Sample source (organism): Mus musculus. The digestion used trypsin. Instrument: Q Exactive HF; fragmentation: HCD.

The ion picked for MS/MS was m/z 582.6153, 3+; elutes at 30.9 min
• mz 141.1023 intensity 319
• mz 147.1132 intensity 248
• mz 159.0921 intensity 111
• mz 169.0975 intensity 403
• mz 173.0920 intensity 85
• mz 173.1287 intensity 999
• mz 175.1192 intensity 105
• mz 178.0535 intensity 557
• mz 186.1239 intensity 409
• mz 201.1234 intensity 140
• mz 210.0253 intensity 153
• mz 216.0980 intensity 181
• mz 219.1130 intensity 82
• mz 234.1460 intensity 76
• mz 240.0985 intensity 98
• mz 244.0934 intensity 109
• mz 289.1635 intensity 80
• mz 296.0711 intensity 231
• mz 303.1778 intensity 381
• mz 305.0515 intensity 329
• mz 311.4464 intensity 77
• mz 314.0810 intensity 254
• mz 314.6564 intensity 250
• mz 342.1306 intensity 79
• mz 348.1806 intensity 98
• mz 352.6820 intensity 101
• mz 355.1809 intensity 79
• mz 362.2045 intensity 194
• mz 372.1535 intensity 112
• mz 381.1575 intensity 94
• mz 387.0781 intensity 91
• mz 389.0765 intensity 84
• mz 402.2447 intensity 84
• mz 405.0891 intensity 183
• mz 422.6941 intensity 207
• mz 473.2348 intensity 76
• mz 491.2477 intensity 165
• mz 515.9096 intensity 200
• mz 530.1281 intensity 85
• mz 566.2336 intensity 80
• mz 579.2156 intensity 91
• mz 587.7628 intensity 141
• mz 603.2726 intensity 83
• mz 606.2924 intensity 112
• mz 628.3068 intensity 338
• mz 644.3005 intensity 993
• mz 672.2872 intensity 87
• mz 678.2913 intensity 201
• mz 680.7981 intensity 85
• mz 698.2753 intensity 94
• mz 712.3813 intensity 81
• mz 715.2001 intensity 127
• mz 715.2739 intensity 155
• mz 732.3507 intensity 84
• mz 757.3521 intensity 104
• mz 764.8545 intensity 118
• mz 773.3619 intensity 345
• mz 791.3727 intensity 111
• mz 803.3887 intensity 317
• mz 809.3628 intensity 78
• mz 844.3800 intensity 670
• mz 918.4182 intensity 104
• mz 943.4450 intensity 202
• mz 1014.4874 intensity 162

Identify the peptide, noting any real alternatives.
TVK(cam)WC(cam)AVSEHENTK, probability 0.90

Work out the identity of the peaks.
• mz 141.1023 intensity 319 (unknown)
• mz 147.1132 intensity 248 (y1)
• mz 159.0921 intensity 111 (immonium W)
• mz 169.0975 intensity 403 (unknown)
• mz 173.0920 intensity 85 (y3-NH3++)
• mz 173.1287 intensity 999 (a2)
• mz 175.1192 intensity 105 (unknown)
• mz 178.0535 intensity 557 (unknown)
• mz 186.1239 intensity 409 (unknown)
• mz 201.1234 intensity 140 (b2)
• mz 210.0253 intensity 153 (unknown)
• mz 216.0980 intensity 181 (int(NT))
• mz 219.1130 intensity 82 (unknown)
• mz 234.1460 intensity 76 (unknown)
• mz 240.0985 intensity 98 (unknown)
• mz 244.0934 intensity 109 (int(EN))
• mz 289.1635 intensity 80 (unknown)
• mz 296.0711 intensity 231 (unknown)
• mz 303.1778 intensity 381 (unknown)
• mz 305.0515 intensity 329 (unknown)
• mz 311.4464 intensity 77 (unknown)
• mz 314.0810 intensity 254 (unknown)
• mz 314.6564 intensity 250 (y5++)
• mz 342.1306 intensity 79 (unknown)
• mz 348.1806 intensity 98 (unknown)
• mz 352.6820 intensity 101 (unknown)
• mz 355.1809 intensity 79 (unknown)
• mz 362.2045 intensity 194 (y3)
• mz 372.1535 intensity 112 (unknown)
• mz 381.1575 intensity 94 (unknown)
• mz 387.0781 intensity 91 (unknown)
• mz 389.0765 intensity 84 (unknown)
• mz 402.2447 intensity 84 (unknown)
• mz 405.0891 intensity 183 (unknown)
• mz 422.6941 intensity 207 (y7++)
• mz 473.2348 intensity 76 (y4-H2O)
• mz 491.2477 intensity 165 (y4)
• mz 515.9096 intensity 200 (y12+++)
• mz 530.1281 intensity 85 (unknown)
• mz 566.2336 intensity 80 (unknown)
• mz 579.2156 intensity 91 (unknown)
• mz 587.7628 intensity 141 (y10++)
• mz 603.2726 intensity 83 (int(K(cam)WC(cam)A))
• mz 606.2924 intensity 112 (unknown)
• mz 628.3068 intensity 338 (y5)
• mz 644.3005 intensity 993 (unknown)
• mz 672.2872 intensity 87 (y11-NH3++)
• mz 678.2913 intensity 201 (unknown)
• mz 680.7981 intensity 85 (y11++)
• mz 698.2753 intensity 94 (unknown)
• mz 712.3813 intensity 81 (unknown)
• mz 715.2001 intensity 127 (unknown)
• mz 715.2739 intensity 155 (unknown)
• mz 732.3507 intensity 84 (b5)
• mz 757.3521 intensity 104 (y6)
• mz 764.8545 intensity 118 (y12-NH3++)
• mz 773.3619 intensity 345 (y12++)
• mz 791.3727 intensity 111 (unknown)
• mz 803.3887 intensity 317 (b6)
• mz 809.3628 intensity 78 (unknown)
• mz 844.3800 intensity 670 (y7)
• mz 918.4182 intensity 104 (unknown)
• mz 943.4450 intensity 202 (y8)
• mz 1014.4874 intensity 162 (y9)